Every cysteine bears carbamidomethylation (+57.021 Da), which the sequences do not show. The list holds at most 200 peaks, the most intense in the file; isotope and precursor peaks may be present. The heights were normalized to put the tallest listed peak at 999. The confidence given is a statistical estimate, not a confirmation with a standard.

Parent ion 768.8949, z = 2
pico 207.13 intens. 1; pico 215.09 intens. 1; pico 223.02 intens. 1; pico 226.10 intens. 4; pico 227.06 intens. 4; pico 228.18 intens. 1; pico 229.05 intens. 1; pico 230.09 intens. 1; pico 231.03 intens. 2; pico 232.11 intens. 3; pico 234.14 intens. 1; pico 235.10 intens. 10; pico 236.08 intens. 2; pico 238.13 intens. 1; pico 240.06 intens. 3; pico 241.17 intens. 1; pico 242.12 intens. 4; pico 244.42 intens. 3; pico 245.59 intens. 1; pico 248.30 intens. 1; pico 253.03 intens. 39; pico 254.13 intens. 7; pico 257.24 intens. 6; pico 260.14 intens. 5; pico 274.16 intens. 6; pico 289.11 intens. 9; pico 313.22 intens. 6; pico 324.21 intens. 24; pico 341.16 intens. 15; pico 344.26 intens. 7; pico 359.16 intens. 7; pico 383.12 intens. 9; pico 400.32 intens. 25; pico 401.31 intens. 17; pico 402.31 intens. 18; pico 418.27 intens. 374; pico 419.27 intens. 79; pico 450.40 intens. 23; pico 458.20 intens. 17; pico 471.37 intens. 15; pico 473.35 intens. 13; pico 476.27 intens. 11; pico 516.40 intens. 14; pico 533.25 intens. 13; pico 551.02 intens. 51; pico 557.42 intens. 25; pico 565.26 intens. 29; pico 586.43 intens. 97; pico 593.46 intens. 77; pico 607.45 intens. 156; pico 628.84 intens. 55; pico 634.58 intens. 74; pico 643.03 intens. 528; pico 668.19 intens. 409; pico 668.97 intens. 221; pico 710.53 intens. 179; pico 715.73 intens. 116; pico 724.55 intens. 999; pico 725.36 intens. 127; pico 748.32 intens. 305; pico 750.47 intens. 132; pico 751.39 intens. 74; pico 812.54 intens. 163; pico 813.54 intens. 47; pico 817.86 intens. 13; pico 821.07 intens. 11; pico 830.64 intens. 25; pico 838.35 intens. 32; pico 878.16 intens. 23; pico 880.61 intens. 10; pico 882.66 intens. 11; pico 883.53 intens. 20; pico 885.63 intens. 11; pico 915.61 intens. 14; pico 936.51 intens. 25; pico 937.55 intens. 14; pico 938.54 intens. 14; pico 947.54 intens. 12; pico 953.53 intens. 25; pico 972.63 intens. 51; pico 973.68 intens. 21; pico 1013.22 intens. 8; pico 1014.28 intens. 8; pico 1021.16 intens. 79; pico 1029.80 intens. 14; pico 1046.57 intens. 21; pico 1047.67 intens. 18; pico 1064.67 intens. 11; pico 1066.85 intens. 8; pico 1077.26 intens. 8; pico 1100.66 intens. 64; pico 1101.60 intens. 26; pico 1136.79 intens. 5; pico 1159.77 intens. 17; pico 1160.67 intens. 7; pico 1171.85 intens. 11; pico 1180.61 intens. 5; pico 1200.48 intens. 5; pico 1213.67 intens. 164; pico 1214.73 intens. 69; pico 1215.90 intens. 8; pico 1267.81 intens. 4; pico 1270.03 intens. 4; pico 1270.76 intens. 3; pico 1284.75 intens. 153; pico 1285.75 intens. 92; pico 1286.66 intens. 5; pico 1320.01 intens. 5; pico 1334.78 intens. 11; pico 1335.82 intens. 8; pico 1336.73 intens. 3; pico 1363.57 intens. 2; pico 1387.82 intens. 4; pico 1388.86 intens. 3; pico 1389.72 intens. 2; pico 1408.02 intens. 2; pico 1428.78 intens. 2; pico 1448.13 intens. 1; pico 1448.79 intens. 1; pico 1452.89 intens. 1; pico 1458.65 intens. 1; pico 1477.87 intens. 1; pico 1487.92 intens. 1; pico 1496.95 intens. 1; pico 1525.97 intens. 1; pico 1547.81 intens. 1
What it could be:
  VTNRDIICQIAYA | 0.99
Modifications: only the fixed ones; Chemical formula: C66H109N19O21S; Theoretical neutral mass: 1535.7766 Da; Mass error: -0.9 ppm; Explained intensity: 52%; Bond coverage: 8 of 12; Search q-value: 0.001; Neutral mass: 1535.775 Da; Termini: one end was not made by the enzyme; Order not fixed by the main ion series: V1-D5
Fragment matches: 324.21 -> y3; 551.02 -> b9^2+; 565.26 -> y5; 586.43 -> b5; 607.45 -> b10^2+; 643.03 -> b11^2+; 710.53 -> y12-H2O^2+; 724.55 -> b12^2+; 725.36 -> y6; 812.54 -> b7; 813.54 -> b7 iso1; 838.35 -> y7; 972.63 -> b8; 973.68 -> b8 iso1; 1100.66 -> b9; 1101.60 -> b9 iso1; 1213.67 -> b10; 1214.73 -> b10 iso1; 1284.75 -> b11; 1285.75 -> b11 iso1

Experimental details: Species listed for the study: Homo sapiens and Mus musculus. Recorded for this sample: method: CID, ion trap MS/MS peak list (MaxQuant). Proteolysis was carried out with trypsin. Expect fragment mass errors of up to 0.5 m/z.